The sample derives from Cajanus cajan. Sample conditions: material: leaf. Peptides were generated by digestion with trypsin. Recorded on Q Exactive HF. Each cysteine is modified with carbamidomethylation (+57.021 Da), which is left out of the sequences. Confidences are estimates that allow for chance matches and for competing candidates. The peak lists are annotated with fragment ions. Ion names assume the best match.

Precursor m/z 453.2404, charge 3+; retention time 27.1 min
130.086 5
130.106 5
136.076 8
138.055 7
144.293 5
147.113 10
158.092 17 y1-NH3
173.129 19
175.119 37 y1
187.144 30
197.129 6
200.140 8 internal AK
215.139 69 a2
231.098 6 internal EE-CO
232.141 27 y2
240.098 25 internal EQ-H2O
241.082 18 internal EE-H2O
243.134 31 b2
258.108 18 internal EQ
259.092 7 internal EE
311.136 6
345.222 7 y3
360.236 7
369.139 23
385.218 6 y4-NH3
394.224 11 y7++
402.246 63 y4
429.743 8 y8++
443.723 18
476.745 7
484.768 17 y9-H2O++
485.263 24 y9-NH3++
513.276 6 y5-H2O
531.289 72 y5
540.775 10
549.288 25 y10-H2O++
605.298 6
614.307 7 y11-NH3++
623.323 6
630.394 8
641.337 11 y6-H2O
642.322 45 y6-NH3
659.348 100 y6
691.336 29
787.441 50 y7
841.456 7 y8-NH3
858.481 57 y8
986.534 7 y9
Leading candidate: LEEQAKQEGLGR
Probability correct: 99%
Also possible: none
Modifications: none; Formula: C56H96N18O21; Calculated monoisotopic mass: 1356.6997 Da; Precursor mass error: -0.3 ppm; Explained intensity: 78%; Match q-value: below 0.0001